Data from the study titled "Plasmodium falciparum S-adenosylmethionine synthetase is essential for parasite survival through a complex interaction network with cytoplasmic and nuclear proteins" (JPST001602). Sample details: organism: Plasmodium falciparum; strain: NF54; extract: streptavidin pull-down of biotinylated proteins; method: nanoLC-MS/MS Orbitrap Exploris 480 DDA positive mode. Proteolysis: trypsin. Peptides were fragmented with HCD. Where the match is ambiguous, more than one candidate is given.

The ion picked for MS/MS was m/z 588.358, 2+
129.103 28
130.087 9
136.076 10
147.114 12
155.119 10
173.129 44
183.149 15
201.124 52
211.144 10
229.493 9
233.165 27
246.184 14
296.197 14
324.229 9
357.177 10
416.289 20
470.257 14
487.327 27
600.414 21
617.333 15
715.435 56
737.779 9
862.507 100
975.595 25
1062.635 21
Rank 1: LSIFDIAGLVK
Reliability: very strong
Calculated mass: 1174.6962 Da
Observed mass: 1174.701 Da
Peptide ends: one end was not made by the enzyme
Peak labels:
129.103: y1-H2O
130.087: y1-NH3
147.114: y1
173.129: a2
201.124: b2
246.184: y2
296.197: b3-H2O
357.177: internal-DIAG
416.289: y4
487.327: y5
600.414: y6
715.435: y7
862.507: y8
975.595: y9
1062.635: y10